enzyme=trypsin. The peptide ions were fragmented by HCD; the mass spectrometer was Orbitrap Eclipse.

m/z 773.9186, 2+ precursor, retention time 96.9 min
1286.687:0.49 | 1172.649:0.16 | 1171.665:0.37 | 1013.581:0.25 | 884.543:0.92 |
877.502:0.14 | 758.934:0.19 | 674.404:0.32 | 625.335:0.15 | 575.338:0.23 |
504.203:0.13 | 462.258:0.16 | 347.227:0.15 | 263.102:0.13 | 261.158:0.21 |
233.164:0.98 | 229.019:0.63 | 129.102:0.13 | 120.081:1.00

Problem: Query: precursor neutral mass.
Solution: The value is 1545.823 Da, the product of (m/z − 1.00728) and 2.

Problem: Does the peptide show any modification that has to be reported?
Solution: Nope.

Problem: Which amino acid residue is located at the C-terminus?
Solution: Lysine, i.e. K.

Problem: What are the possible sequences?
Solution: LFDGTEPIVLDSLK [0.99]

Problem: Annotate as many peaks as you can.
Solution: 120.081 (immonium F); 129.102 (y1-H2O); 233.164 (a2); 261.158 (b2); 263.102 (int FD); 347.227 (y3); 462.258 (y4); 575.338 (y5); 674.404 (y6); 884.543 (y8); 1013.581 (y9); 1171.665 (y11); 1286.687 (y12)

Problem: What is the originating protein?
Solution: BTB/POZ domain-containing protein KCTD1 (KCTD1, Q719H9), residues 59 to 72.